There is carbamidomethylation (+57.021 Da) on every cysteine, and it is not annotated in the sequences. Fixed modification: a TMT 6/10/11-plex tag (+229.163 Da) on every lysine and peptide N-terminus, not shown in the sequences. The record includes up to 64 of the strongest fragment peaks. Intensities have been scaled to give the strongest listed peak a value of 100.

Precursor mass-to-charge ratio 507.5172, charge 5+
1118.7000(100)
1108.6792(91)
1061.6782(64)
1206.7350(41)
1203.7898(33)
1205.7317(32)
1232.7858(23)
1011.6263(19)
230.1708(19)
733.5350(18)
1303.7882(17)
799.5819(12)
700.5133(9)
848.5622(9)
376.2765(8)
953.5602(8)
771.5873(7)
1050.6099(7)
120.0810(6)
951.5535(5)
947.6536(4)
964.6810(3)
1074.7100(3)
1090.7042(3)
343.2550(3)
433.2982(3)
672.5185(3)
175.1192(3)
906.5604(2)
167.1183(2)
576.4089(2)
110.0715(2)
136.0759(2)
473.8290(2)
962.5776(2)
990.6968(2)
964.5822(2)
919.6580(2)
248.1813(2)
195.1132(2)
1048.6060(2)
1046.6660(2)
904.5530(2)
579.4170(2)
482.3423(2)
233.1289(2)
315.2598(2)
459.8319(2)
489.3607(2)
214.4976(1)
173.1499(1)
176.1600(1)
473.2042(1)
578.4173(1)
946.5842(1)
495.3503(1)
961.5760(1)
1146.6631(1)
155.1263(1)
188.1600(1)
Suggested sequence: LKVFDGIPPPYDKK, 0.99
Mods: only the fixed ones
Chemical formula: C110[13C]16H201N21[15N]4O28
Calculated monoisotopic mass: 2532.5491 Da
Precursor mass error: +0.2 ppm
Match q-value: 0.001
Neutral mass: 2532.550 Da
Peaks accounted for: y1 (376.2765), y2 (733.5350), y3 (848.5622), y4 (1011.6263), y5 (1108.6792), y6 (1205.7317), b1 (343.2550), b2 (700.5133), b3 (799.5819), b4++ (473.8290), b5 (1061.6782), b6 (1118.7000), a1 (315.2598), a2 (672.5185), a3 (771.5873), a6 (1090.7042), int. PP-CO (167.1183), int. PP (195.1132), int. PPYD (473.2042), F immonium (120.0810), Y immonium (136.0759), tag ion (230.1708), y6 iso1 (1206.7350)

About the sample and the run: Species: Homo sapiens. Experimental condition: strain: iPSC line with NKX2-1 GFP and SFTPC tdTomato reporters; material: iPSC-derived alveolar epithelial type 2 cells; genotype: doxycycline-inducible KRAS G12D in AAVS1; extract: whole proteome; tmt mix: doxycycline vs vehicle. Digested with trypsin. The data come from Q Exactive HF-X. Multiply charged fragments may be listed at their singly charged m/z, since the data were charge-deconvoluted.